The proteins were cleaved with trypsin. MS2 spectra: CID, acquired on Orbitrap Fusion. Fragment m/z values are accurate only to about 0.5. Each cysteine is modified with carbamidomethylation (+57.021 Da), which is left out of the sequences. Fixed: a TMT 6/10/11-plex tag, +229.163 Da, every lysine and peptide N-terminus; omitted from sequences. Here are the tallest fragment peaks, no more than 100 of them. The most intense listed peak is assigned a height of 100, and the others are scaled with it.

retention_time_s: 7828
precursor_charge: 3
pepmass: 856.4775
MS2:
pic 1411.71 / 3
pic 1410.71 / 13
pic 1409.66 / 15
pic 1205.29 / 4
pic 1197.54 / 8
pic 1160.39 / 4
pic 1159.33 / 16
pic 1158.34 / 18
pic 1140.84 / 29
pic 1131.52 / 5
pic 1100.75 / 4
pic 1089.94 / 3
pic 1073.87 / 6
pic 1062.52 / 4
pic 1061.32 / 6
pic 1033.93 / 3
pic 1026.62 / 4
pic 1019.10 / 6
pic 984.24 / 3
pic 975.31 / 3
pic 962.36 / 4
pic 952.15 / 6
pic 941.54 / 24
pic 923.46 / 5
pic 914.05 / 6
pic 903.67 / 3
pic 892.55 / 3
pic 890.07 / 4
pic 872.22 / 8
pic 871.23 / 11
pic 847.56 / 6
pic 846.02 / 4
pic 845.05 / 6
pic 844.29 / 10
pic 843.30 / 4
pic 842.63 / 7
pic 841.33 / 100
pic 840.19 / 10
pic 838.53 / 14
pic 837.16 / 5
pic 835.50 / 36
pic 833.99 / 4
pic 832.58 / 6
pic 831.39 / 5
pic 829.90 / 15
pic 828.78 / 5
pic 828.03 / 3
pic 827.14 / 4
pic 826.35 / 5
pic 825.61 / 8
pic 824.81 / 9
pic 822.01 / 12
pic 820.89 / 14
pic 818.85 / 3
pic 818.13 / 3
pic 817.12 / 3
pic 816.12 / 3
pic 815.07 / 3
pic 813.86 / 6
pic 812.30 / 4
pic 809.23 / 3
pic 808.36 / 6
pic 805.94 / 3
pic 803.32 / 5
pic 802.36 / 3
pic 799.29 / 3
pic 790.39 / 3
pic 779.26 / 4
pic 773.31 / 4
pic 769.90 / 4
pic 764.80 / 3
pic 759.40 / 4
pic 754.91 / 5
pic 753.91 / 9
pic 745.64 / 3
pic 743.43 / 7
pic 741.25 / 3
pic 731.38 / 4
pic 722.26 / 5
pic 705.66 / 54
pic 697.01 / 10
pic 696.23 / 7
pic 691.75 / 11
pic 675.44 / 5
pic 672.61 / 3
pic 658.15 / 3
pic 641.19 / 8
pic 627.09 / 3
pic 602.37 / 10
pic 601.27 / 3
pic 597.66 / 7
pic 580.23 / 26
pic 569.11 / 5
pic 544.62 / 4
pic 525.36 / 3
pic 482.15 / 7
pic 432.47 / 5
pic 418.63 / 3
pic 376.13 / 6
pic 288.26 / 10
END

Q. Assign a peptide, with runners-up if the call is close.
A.
1) KYIVSSGSEPPELGYVDIR 99%

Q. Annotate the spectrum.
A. 288.26 (y2) | 580.23 (y10(2+)) | 641.19 (b8(2+)) | 705.66 (b9(2+)) | 722.26 (y6) | 753.91 (b10(2+)) | 803.32 (y15(2+)) | 835.50 (y7 or a3) | 844.29 (y16-18(2+) or y16-17(2+)) | 1140.84 (b17(2+)) | 1158.34 (y10) | 1159.33 (y10 iso1) | 1409.66 (b9) | 1410.71 (b9 iso1)

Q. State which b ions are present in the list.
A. b8, b9, b10 and b17.

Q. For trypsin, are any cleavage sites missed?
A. Cleavage was missed after K1, for a total of 1.